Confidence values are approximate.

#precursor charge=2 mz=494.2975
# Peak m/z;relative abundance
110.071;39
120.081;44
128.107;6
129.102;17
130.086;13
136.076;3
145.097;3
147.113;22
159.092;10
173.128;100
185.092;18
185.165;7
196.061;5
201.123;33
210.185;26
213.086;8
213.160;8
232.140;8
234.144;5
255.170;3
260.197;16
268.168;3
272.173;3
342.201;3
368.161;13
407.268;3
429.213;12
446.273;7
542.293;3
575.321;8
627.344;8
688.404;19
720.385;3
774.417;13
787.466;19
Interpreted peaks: y1 = 147.113 | y2 = 260.197 | y3 = 446.273 | y4 = 575.321 | y5 = 688.404 | y6 = 787.466 | b2 = 201.123 | y1-H2O = 129.102 | y1-NH3 = 130.086 | a2 = 173.128 | int LV-CO = 185.165 | int LV = 213.160 | int VLE = 342.201 | int LEW = 429.213 | imm W = 159.092
Suggested sequence: SLVLEWLK
P(correct): 0.99
Formula: C48H78N10O12
Explained intensity: 58%
Backbone bonds with an ion: 6 of 7
Protein match: Phosphoserine aminotransferase (serC, P80862)
Precursor neutral mass: 986.580 Da
Specificity: one end was not made by the enzyme
Stretches of unproven order: S1-L2

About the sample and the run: The sample derives from Bacillus subtilis subsp. subtilis str. 168. Conditions of this sample: strain: 168. Proteins were cut into peptides with trypsin. Mass spectrometer used: Q Exactive.